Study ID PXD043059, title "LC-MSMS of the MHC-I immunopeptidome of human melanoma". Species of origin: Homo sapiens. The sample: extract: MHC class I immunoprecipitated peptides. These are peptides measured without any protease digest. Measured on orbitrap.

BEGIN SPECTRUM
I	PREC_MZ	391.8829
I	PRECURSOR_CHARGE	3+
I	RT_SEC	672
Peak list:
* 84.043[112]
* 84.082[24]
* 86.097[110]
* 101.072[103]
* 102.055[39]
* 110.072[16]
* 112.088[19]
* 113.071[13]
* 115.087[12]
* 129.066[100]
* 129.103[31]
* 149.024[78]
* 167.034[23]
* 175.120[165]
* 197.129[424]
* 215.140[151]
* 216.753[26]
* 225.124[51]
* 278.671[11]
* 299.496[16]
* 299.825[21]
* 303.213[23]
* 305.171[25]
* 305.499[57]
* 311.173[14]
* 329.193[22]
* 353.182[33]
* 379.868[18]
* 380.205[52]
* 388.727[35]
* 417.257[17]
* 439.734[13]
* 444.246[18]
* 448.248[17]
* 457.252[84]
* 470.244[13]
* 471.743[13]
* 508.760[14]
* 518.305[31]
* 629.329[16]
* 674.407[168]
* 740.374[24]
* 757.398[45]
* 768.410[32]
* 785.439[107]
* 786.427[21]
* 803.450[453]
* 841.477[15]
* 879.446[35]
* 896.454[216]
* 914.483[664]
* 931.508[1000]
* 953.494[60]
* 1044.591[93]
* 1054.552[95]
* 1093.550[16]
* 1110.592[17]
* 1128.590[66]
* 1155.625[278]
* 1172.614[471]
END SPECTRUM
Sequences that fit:
1) EIQERTNKR - secure
Error: +0.6 ppm
Explained intensity: 59%
Bond coverage: 8 of 8
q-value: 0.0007
Protein match: Uncharacterized protein NKAPD1 (NKAPD1, Q6ZUT1)
Location: 266-274
Precursor neutral mass: 1172.627 Da
Peak annotations:
imm E-H2O	84.043
imm K-NH3	84.082
imm L/I	86.097
imm Q	101.072
a1	102.055
imm R-NH3	112.088
y1	175.120
a2	215.140
b2-H2O	225.124
y2	303.213
y7^3	311.173
y5-NH3^2	329.193
b3-H2O	353.182
y3	417.257
y7-H2O^2	457.252
y4	518.305
y5	674.407
y6-H2O	785.439
y6-NH3	786.427
y6	803.450
y7-NH3	914.483
y7	931.508
y8	1044.591